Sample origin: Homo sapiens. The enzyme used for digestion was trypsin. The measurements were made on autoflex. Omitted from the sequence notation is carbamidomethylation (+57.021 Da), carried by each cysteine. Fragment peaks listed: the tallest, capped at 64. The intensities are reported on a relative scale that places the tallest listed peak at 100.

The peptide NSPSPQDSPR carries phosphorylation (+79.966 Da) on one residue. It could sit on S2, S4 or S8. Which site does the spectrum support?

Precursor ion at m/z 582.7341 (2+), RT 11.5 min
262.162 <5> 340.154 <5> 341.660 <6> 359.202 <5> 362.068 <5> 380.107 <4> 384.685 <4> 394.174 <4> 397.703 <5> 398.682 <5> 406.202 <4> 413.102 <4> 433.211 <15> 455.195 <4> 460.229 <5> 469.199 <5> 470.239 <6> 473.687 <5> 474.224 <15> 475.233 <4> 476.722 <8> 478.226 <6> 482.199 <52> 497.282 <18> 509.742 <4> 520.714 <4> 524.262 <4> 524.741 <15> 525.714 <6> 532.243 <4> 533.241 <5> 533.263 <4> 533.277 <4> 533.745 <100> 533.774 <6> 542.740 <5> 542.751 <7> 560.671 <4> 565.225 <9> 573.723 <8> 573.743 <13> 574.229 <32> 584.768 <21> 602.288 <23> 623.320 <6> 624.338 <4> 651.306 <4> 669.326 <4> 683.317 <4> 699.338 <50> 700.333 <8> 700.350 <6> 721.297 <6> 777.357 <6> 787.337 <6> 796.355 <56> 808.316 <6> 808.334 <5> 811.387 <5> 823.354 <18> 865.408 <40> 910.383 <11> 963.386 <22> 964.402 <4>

Ion(s) y8^2+ at 482.199 and y8 at 963.386: match for S4, no match for S2. The modification must be on S4, not on S8, to fit y4 at 474.224, y5 at 602.288 and y6 at 699.338. The site turns out to be S4: NSPS[+79.9663]PQDSPR.

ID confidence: 99%
Annotated peaks: y3 (359.20) | y4 (474.22) | y5 (602.29) | y6 (699.34) | y8 (963.39) | y8^2+ (482.20) | y9^2+ (525.71) | y6-17^2+ (341.66) | y7-98^2+ (384.69) | y8-98 (865.41) | y8-98^2+ (433.21) | y8-17^2+ (473.69) | y9-98^2+ (476.72) | precursor-98^2+ (533.75) | precursor-18^2+ (573.72) | precursor-17^2+ (574.23)